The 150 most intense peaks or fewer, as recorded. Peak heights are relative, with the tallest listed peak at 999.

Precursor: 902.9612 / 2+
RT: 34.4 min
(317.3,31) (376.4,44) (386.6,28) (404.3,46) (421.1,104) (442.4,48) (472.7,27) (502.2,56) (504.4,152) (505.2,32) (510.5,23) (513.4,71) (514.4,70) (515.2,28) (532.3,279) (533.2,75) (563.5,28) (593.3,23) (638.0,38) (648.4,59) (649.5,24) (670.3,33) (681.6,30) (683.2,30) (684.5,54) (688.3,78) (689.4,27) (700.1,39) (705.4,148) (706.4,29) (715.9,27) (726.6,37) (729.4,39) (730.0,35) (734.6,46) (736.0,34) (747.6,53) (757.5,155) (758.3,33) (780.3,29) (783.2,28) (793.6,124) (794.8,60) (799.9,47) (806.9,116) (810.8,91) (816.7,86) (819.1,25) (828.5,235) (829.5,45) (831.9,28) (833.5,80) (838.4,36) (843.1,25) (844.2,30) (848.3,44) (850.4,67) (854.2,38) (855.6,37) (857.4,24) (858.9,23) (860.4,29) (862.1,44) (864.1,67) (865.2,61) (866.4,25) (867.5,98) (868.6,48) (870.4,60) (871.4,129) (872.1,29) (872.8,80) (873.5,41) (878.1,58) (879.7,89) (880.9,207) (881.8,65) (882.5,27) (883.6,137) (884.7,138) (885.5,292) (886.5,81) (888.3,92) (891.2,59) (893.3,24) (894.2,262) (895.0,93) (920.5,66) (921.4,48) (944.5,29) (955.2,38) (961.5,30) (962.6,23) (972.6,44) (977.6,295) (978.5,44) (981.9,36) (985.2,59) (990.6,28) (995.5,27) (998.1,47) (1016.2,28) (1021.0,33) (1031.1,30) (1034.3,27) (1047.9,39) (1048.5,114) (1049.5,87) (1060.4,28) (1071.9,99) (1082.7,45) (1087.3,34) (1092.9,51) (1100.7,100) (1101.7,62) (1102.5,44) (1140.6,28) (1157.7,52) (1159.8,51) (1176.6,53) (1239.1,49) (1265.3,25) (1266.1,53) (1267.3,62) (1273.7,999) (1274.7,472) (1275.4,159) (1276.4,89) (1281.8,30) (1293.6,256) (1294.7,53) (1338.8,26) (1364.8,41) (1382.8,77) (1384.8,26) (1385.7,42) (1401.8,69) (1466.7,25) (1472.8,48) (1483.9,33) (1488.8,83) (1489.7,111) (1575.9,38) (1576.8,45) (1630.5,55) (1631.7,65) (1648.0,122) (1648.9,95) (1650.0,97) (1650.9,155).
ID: (+229.16)-SSQPQAGSQGPQTFR
Reliability: 99%
Mods: a TMT 6/10/11-plex tag on the N-terminus
Chemical formula: C73[13C]4H122N23[15N]O26
Bonds covered: 12 of 14
Assigned peaks:
- y12+, 1273.7
- y12+ isotope, 1274.7
- y9+, 977.6
- b7+, 885.5
- b3+, 532.3
- parent-H2O++, 894.2
- b6+, 828.5
- b5+, 757.5
- a3+, 504.4
- y6+, 705.4
- y10+, 1048.5
- b9+, 1100.7
- b7-H2O+, 867.5
- y10+ isotope, 1049.5
- y14+, 1488.8
- b7+ isotope, 886.5
- y7+, 833.5
- b12+, 1382.8
- b3+ isotope, 533.2
- y13+, 1401.8
- y8+, 920.5
- b9+ isotope, 1101.7
- y5+, 648.4
- y11+, 1176.6
- b10+, 1157.7
- y8+ isotope, 921.4
- b7-H2O+ isotope, 868.6
- b2+, 404.3
- b6+ isotope, 829.5
- a2+, 376.4
- b8+, 972.6
- y9+ isotope, 978.5
- b12-H2O+, 1364.8
- a5+, 729.4
- b13+, 1483.9
- b1+, 317.3
- y6+ isotope, 706.4
- b10-NH3+, 1140.6
- y5+ isotope, 649.5

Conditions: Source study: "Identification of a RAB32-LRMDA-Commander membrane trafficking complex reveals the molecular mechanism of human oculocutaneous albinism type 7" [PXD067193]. The origin of the sample is Homo sapiens. Recorded for this sample: material: GFP-trap pulldown from cultured cells; treatment: GFP-trap pull-down; method: TMT 10plex, high-pH fractionated, SPS-MS3, Proteome Discoverer result file. The proteins underwent trypsin digestion. Fragmentation was done with CID. Fragment masses are of low resolution, good to about 0.5 m/z.